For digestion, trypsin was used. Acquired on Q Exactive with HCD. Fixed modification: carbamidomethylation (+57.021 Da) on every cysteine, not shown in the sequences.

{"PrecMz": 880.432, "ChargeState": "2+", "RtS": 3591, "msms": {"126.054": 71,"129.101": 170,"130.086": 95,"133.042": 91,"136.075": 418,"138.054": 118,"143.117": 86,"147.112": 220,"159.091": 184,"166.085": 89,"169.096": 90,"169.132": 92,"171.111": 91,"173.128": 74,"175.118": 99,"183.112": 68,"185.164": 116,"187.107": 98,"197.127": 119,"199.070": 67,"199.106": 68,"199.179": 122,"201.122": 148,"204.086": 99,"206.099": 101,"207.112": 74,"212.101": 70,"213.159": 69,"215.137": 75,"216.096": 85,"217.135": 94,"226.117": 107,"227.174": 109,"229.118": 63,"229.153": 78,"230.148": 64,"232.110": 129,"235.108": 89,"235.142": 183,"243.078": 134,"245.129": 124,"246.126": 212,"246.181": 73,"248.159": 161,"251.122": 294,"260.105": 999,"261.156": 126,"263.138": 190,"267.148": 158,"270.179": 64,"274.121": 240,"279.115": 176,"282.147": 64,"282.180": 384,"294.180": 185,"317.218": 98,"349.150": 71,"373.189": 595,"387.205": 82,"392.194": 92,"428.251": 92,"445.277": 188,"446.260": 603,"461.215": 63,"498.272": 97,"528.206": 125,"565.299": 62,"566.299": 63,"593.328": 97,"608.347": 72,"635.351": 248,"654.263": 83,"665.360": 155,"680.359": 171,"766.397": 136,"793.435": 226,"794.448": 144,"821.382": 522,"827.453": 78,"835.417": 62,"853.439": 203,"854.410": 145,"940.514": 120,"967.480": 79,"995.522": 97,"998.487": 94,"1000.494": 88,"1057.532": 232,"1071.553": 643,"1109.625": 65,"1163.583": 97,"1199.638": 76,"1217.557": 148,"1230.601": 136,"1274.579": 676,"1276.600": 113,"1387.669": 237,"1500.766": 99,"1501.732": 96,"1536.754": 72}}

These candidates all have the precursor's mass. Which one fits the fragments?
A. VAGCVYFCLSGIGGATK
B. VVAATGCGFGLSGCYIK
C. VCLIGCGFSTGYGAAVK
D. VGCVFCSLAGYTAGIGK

Answer: C

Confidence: 0.99
Fragment ions: y1 +K 147.11, y2 +V 246.18, y3 +A 317.22, y5 +GA 445.28, y7 +GY 665.36, y9 +ST 853.44, y11 +GF 1057.53, y12 +C 1217.56, y13 +G 1274.58, y14 +I 1387.67, b2 +VC 260.11, b3 +L 373.19, y1-H2O 129.10, y1-NH3 130.09, y2-NH3 229.15, y5-NH3 428.25, a2 232.11, GYGA internal 349.15, CLI internal 387.21, imm(C(cam)) 133.04, imm(Y) 136.08